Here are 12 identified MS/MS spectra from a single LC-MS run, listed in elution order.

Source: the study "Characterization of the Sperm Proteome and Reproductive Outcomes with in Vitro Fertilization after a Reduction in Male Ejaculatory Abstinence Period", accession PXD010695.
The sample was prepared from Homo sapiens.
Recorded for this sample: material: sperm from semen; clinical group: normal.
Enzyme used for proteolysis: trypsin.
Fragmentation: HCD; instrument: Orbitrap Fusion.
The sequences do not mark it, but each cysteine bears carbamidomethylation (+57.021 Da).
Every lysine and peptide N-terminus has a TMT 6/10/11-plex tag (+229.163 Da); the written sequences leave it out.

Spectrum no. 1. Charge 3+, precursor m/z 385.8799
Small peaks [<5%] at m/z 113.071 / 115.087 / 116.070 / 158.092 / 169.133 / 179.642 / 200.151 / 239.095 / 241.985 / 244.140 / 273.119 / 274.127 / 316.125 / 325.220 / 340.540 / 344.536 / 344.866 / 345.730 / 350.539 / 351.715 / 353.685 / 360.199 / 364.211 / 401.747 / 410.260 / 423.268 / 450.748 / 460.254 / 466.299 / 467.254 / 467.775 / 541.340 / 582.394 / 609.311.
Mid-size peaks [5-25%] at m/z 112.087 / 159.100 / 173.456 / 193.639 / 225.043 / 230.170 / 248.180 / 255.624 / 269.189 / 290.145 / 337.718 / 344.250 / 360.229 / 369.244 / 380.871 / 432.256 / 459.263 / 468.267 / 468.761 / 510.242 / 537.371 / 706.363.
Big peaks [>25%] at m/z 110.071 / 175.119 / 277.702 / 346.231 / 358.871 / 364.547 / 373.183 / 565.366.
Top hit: RPVHM(ox)DR
Assignment confidence: confident
Identified fragments: y(1) (175.12) | y(2) (290.15) | b(1) 2+ (193.64) | b(3) (582.39) | b(4) 2+ (360.23) | y(1)-NH3 (158.09) | y(2)-NH3 (273.12) | y(3)-CH4SO (373.18) | y(4)-CH4SO (510.24) | y(5)-CH4SO (609.31) | y(6)-CH4SO (706.36) | b(2)-NH3 (466.30) | b(3)-NH3 (565.37) | b(4)-NH3 2+ (351.72) | precursor-CH4SO 3+ (364.55) | immonium H (110.07) | immonium R-NH3 (112.09) | tag ion (230.17)

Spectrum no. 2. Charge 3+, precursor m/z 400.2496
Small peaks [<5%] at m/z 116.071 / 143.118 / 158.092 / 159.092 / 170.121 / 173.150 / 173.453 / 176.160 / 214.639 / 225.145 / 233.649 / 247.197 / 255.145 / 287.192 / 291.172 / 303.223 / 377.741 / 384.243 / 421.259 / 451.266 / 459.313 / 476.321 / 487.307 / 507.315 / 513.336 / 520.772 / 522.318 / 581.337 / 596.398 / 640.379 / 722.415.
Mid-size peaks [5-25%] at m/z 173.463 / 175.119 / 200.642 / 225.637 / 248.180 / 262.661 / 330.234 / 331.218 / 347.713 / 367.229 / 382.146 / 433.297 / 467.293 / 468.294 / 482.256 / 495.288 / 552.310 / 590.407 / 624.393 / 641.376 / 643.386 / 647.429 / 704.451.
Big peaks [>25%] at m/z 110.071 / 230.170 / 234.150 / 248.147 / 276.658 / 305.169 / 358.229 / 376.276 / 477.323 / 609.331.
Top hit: QHGGITK
Assignment confidence: confident
Identified fragments: y(1) (376.28) | y(2) (477.32) | y(3) (590.41) | y(4) (647.43) | y(5) (704.45) | y(6) 2+ (421.26) | b(1) (358.23) | b(2) (495.29) | b(2) 2+ (248.15) | b(3) (552.31) | b(3) 2+ (276.66) | b(4) (609.33) | b(4) 2+ (305.17) | b(5) (722.42) | y(2)-H2O (459.31) | y(3)-NH3 2+ (287.19) | a(1) (330.23) | a(2) (467.29) | a(4) (581.34) | immonium H (110.07) | tag ion (230.17)

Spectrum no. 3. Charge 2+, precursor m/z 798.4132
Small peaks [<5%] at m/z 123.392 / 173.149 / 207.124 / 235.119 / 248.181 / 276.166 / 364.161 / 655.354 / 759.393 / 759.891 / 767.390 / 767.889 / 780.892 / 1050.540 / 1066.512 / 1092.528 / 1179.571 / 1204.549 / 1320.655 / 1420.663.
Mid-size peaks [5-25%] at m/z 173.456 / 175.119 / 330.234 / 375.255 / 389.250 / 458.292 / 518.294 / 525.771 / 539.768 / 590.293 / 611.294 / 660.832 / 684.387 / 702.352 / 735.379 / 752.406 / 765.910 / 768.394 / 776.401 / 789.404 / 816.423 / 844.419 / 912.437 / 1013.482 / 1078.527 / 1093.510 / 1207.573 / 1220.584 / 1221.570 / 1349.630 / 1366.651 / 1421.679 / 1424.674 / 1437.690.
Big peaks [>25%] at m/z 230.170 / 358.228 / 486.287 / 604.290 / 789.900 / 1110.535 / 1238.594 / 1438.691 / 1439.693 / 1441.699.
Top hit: QQPTCPHELTR
Assignment confidence: confident
Identified fragments: y(1) (175.12) | y(2) (276.17) | y(3) (389.25) | y(4) (518.29) | y(5) (655.35) | y(6) (752.41) | y(7) (912.44) | y(8) (1013.48) | y(9) (1110.54) | y(10) (1238.59) | b(1) (358.23) | b(2) (486.29) | b(4) (684.39) | b(5) (844.42) | b(7) (1078.53) | b(7) 2+ (539.77) | b(8) (1207.57) | b(8) 2+ (604.29) | b(9) (1320.66) | b(9) 2+ (660.83) | y(6)-NH3 (735.38) | y(9)-H2O (1092.53) | y(9)-NH3 (1093.51) | y(10)-H2O (1220.58) | y(10)-NH3 (1221.57) | b(10)-H2O 2+ (702.35) | a(1) (330.23) | a(2) (458.29) | a(5) (816.42) | a(7) (1050.54) | a(8) (1179.57) | precursor-H2O 2+ (789.40) | precursor-NH3 2+ (789.90) | int(PH-CO) (207.12) | int(PH) (235.12) | int(PHE) (364.16) | tag ion (230.17)

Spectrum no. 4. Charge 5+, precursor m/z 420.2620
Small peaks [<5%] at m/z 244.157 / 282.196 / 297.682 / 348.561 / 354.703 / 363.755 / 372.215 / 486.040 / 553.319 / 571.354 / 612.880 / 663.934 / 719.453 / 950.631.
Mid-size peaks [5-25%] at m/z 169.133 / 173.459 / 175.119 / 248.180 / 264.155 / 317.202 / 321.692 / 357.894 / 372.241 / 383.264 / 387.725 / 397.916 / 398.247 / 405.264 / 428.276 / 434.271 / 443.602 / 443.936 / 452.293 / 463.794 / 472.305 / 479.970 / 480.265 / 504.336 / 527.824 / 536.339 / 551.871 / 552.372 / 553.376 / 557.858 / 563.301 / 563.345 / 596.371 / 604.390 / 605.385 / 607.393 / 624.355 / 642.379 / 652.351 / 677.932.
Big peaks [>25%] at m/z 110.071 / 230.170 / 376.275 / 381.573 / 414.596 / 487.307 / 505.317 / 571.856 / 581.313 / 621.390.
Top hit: RKEAQAVLTHEK
Assignment confidence: confident
Identified fragments: y(1) (376.28) | y(2) (505.32) | y(3) (642.38) | y(3) 2+ (321.69) | y(4) 2+ (372.22) | b(4) 2+ (472.31) | b(5) 2+ (536.34) | b(5) 3+ (357.89) | b(6) 2+ (571.86) | b(6) 3+ (381.57) | b(7) 2+ (621.39) | b(7) 3+ (414.60) | b(8) 2+ (677.93) | b(8) 3+ (452.29) | y(2)-H2O (487.31) | y(2)-H2O 2+ (244.16) | b(2)-NH3 2+ (363.76) | b(3)-NH3 2+ (428.28) | b(4)-NH3 2+ (463.79) | b(5)-NH3 2+ (527.82) | b(6)-NH3 2+ (563.35) | b(7)-NH3 2+ (612.88) | b(9)-H2O 2+ (719.45) | immonium H (110.07) | tag ion (230.17)

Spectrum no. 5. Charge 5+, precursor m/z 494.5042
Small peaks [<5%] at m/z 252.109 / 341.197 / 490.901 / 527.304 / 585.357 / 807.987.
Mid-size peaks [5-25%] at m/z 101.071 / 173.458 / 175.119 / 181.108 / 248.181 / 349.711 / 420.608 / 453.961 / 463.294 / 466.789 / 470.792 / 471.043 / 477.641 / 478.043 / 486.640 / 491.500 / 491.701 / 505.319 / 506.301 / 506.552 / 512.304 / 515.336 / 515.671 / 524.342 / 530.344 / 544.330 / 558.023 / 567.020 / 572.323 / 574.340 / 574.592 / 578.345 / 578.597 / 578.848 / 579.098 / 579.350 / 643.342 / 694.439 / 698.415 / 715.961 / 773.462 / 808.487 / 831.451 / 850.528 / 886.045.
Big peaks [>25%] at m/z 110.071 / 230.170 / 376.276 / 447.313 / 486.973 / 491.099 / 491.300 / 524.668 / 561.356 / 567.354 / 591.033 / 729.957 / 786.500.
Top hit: KKWEQALQAHNAK
Assignment confidence: confident
Identified fragments: y(1) (376.28) | y(2) (447.31) | y(3) (561.36) | y(4) (698.42) | y(4) 2+ (349.71) | b(4) 3+ (420.61) | b(5) 2+ (694.44) | b(5) 3+ (463.29) | b(6) 2+ (729.96) | b(6) 3+ (486.97) | b(7) 2+ (786.50) | b(7) 3+ (524.67) | b(8) 2+ (850.53) | b(8) 3+ (567.35) | b(9) 2+ (886.05) | b(9) 3+ (591.03) | y(3)-NH3 (544.33) | y(4)-NH3 2+ (341.20) | precursor-H2O 5+ (490.90) | precursor-NH3 5+ (491.10) | int(HN) (252.11) | immonium Q (101.07) | immonium H (110.07) | tag ion (230.17) | precursor-NH3 5+ 13C (491.30) | precursor-NH3 5+ 13C2 (491.50) | precursor-NH3 5+ 13C3 (491.70)

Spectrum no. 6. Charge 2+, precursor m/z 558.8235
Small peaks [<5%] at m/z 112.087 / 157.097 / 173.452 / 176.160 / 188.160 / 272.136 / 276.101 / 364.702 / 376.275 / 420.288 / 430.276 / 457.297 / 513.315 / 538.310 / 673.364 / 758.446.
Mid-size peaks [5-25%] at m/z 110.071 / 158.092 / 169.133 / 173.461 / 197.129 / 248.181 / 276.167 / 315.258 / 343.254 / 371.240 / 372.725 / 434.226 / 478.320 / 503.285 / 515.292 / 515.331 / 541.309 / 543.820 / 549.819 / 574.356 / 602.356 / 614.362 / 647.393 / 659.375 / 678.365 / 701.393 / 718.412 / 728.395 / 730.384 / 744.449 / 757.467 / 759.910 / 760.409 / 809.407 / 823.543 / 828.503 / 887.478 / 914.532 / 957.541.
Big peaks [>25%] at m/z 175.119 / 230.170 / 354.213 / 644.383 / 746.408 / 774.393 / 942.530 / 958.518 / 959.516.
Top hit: LCVGSPVR
Assignment confidence: confident
Identified fragments: y(1) (175.12) | y(3) (371.24) | y(5) (515.29) | y(6) (614.36) | y(7) (774.39) | b(1) (343.25) | b(2) (503.29) | b(3) (602.36) | b(4) (659.38) | b(5) (746.41) | b(7) (942.53) | y(1)-NH3 (158.09) | y(3)-NH3 (354.21) | b(5)-H2O (728.40) | a(1) (315.26) | a(3) (574.36) | a(5) (718.41) | a(7) (914.53) | precursor-H2O 2+ (549.82) | immonium R-NH3 (112.09) | tag ion (230.17)

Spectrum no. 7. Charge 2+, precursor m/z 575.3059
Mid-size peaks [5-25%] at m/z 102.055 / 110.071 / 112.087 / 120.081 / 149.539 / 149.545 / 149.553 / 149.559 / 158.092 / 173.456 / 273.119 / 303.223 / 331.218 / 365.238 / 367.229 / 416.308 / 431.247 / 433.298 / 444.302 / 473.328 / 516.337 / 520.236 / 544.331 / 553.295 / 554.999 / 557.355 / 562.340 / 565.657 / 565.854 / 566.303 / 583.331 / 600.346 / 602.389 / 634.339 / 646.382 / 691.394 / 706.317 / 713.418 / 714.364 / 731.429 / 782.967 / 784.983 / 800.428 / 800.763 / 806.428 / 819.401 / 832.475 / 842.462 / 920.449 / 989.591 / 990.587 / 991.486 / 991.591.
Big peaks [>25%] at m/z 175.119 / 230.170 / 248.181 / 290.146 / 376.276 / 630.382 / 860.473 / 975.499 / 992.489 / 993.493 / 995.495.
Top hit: TLWTEDR
Assignment confidence: probable
Identified fragments: y(1) (175.12) | y(2) (290.15) | y(4) (520.24) | y(5) (706.32) | y(6) (819.40) | b(1) (331.22) | b(2) (444.30) | b(3) (630.38) | b(4) (731.43) | b(5) (860.47) | b(6) (975.50) | y(1)-NH3 (158.09) | y(2)-NH3 (273.12) | b(4)-H2O (713.42) | b(5)-H2O (842.46) | a(1) (303.22) | a(2) (416.31) | a(3) (602.39) | a(5) (832.48) | precursor-H2O 2+ (566.30) | immonium E (102.06) | immonium R-NH3 (112.09) | tag ion (230.17)

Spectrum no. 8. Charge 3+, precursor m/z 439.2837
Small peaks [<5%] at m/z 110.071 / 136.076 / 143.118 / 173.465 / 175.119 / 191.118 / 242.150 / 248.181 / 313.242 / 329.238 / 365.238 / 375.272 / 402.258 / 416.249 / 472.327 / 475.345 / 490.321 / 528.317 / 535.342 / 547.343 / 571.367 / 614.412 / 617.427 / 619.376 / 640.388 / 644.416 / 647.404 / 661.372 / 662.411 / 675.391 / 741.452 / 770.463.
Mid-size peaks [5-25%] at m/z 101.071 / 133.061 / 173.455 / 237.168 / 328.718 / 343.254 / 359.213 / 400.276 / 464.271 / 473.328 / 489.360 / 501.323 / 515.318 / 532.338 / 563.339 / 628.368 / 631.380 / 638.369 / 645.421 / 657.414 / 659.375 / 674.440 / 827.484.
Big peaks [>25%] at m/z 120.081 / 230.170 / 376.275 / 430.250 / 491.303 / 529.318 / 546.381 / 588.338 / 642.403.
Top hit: EAVLQGLK
Assignment confidence: confident
Identified fragments: y(1) (376.28) | y(2) (489.36) | y(3) (546.38) | y(4) (674.44) | b(1) (359.21) | b(2) (430.25) | b(3) (529.32) | b(4) (642.40) | b(5) (770.46) | b(6) (827.48) | y(4)-NH3 (657.41) | a(2) (402.26) | a(3) (501.32) | a(4) (614.41) | int(LQ) (242.15) | immonium Q (101.07) | tag ion (230.17)

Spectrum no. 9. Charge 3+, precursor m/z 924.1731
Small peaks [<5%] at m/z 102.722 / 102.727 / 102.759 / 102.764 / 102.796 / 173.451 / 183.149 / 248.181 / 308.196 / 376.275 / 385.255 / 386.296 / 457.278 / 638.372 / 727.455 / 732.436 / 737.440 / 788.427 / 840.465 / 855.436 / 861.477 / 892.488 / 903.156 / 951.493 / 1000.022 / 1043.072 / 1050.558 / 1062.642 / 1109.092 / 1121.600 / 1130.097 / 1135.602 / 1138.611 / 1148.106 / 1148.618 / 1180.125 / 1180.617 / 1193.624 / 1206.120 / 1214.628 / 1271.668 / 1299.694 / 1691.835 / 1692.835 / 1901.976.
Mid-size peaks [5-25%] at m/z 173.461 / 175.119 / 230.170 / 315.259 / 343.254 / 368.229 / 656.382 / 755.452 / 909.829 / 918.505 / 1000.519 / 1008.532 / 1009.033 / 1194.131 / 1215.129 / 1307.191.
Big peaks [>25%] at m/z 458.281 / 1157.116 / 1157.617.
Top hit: LDPTVPPLPFREEVYTSSQPLR
Assignment confidence: probable
Identified fragments: y(1) (175.12) | y(3) (385.26) | y(7) (788.43) | y(8) (951.49) | y(9) (1050.56) | y(17) 2+ (1008.53) | y(20) 2+ (1157.12) | y(21) 2+ (1214.63) | b(1) (343.25) | b(2) (458.28) | b(4) (656.38) | b(5) (755.45) | b(8) (1062.64) | b(19) 2+ (1193.62) | y(3)-NH3 (368.23) | y(14)-NH3 (1691.84) | y(16)-NH3 (1901.98) | y(17)-NH3 2+ (1000.02) | y(20)-H2O 2+ (1148.11) | y(21)-NH3 2+ (1206.12) | b(4)-H2O (638.37) | b(5)-H2O (737.44) | a(1) (315.26) | a(5) (727.46) | int(PPL) (308.20) | tag ion (230.17) | y(17)-NH3 2+ 13C (1000.52) | y(17) 2+ 13C (1009.03) | b(19) 2+ 13C (1194.13) | y(21) 2+ 13C (1215.13) | y(14)-NH3 13C (1692.84)

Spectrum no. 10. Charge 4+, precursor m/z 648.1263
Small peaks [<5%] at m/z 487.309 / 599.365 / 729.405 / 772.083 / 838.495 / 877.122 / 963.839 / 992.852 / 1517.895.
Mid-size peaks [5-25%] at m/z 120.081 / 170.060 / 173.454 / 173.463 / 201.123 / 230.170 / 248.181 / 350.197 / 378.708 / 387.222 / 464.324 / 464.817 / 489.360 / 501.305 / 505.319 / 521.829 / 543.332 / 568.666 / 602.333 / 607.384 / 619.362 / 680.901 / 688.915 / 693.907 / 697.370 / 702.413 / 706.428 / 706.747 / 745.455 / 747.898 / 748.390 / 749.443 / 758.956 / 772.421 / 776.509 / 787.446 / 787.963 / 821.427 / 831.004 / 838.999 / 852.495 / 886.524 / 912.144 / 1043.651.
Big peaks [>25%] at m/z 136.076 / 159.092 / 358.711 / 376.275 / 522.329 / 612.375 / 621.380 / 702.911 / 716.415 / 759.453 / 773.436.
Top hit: KEIVDPTYLWIGPNEK
Assignment confidence: confident
Identified fragments: y(1) (376.28) | y(2) (505.32) | y(3) (619.36) | y(4) (716.42) | y(4) 2+ (358.71) | y(5) (773.44) | y(5) 2+ (387.22) | y(6) (886.52) | b(4) 2+ (464.82) | b(5) (1043.65) | b(5) 2+ (522.33) | b(7) 2+ (621.38) | b(8) 2+ (702.91) | b(9) (1517.90) | b(9) 2+ (759.45) | b(10) 2+ (852.50) | y(2)-H2O (487.31) | y(3)-NH3 (602.33) | y(4)-NH3 2+ (350.20) | y(5)-NH3 2+ (378.71) | b(7)-H2O 2+ (612.38) | b(8)-H2O 2+ (693.91) | immonium Y (136.08) | immonium W (159.09) | tag ion (230.17)

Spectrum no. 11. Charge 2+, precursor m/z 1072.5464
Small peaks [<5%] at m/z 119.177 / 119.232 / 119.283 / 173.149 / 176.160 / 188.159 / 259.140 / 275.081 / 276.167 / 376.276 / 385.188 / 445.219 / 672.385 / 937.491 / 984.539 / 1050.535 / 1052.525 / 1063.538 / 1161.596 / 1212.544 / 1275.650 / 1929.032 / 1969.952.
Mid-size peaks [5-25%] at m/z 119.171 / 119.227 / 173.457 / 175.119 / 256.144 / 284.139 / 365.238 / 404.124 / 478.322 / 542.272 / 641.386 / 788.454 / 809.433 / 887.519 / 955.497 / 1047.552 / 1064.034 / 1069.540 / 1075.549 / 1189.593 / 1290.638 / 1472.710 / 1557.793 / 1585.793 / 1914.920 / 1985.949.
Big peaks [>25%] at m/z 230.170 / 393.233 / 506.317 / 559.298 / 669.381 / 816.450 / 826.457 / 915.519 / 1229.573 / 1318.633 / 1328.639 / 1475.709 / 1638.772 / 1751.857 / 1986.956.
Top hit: YLYFVCNEPGLPWTR
Assignment confidence: confident
Identified fragments: y(1) (175.12) | y(2) (276.17) | y(4) (559.30) | y(5) (672.39) | y(7) (826.46) | y(8) (955.50) | y(9) (1069.54) | y(10) (1229.57) | y(11) (1328.64) | y(12) (1475.71) | y(13) (1638.77) | y(14) (1751.86) | b(1) (393.23) | b(2) (506.32) | b(3) (669.38) | b(4) (816.45) | b(5) (915.52) | b(6) (1075.55) | b(7) (1189.59) | b(8) (1318.63) | b(10) (1472.71) | b(11) (1585.79) | y(2)-NH3 (259.14) | y(3)-NH3 (445.22) | y(4)-NH3 (542.27) | y(7)-NH3 (809.43) | y(8)-H2O (937.49) | y(9)-NH3 (1052.53) | y(10)-NH3 (1212.54) | a(1) (365.24) | a(2) (478.32) | a(3) (641.39) | a(4) (788.45) | a(5) (887.52) | a(6) (1047.55) | a(7) (1161.60) | a(8) (1290.64) | a(11) (1557.79) | precursor-H2O 2+ (1063.54) | precursor-NH3 2+ (1064.03) | int(PW-CO) (256.14) | int(CN) (275.08) | int(PW) (284.14) | int(PWT) (385.19) | int(CNE) (404.12) | tag ion (230.17)

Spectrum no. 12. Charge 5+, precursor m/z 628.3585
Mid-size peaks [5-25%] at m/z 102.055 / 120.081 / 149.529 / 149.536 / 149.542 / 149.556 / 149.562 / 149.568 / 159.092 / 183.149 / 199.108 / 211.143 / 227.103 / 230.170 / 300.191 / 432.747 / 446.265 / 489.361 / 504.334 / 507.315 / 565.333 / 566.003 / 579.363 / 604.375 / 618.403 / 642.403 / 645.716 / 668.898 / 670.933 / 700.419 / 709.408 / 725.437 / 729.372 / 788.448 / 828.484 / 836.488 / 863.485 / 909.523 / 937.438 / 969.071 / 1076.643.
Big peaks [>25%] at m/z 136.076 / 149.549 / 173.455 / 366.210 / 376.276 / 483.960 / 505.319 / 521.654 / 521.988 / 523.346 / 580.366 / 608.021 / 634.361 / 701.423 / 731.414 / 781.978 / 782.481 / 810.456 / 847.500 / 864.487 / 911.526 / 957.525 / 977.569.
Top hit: ICKPLHELIMQLLEETPEEK
Assignment confidence: confident
Identified fragments: y(1) (376.28) | y(2) (505.32) | y(3) (634.36) | y(4) (731.41) | y(4) 2+ (366.21) | b(6) 2+ (604.38) | b(7) 2+ (668.90) | b(7) 3+ (446.27) | b(8) 2+ (725.44) | b(8) 3+ (483.96) | b(9) 2+ (781.98) | b(9) 3+ (521.65) | b(10) 2+ (847.50) | b(10) 3+ (565.33) | b(11) 2+ (911.53) | b(11) 3+ (608.02) | b(12) 3+ (645.72) | immonium E (102.06) | tag ion (230.17) | b(9) 3+ 13C (521.99) | b(9) 2+ 13C (782.48)